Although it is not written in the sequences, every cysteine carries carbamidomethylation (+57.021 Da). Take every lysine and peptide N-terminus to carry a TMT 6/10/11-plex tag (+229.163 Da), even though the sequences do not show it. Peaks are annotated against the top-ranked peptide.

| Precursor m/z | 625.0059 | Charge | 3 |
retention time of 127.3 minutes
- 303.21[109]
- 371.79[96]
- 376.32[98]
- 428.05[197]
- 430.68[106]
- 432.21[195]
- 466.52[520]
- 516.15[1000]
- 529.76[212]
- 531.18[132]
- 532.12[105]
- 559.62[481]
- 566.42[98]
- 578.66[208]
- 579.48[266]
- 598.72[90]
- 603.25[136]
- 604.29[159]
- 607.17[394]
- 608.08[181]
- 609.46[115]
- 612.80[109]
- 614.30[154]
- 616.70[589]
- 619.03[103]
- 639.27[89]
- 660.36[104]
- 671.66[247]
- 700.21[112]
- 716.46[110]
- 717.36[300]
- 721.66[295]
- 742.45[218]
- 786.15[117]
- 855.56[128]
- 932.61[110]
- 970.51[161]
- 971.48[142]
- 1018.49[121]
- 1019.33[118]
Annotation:
303.21	y2 +QR
432.21	y3 +E
531.18	y4 +V
660.36	y5 +E
717.36	y6 +G
1018.49	y8 +DW
566.42	y9²⁺ +I
742.45	b5
855.56	b6 +I
970.51	b7 +D
607.17	b9²⁺ +WG
721.66	b11²⁺ +EV
786.15	b12²⁺ +E
619.03	precursor-H2O³⁺
Top candidate: AVTQLIDWGEVEQR [99%]
Mods: only the fixed ones
Formula: C80[13C]4H134N21[15N]O26
Calculated monoisotopic mass: 1871.9944 Da
Mass error: +0.8 ppm
Cleavages seen: 8 of 13
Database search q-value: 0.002
From protein: superoxide dismutase (PAPYR_9080, A0ABQ8UBS5)
Species: Paratrimastix pyriformis
Neutral mass: 1871.996 Da
Specificity: one end was not made by the enzyme
Stretches of unproven order: A1-L5, Q13-R14

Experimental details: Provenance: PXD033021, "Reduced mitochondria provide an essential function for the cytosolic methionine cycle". This one is from Paratrimastix pyriformis. Sample details: material: cells; tmt channels: differential centrifugation subcellular fractions (LOPIT). The protease used was trypsin. Fragmentation: CID; instrument: Orbitrap Fusion. Expect fragment mass errors of up to 0.5 m/z.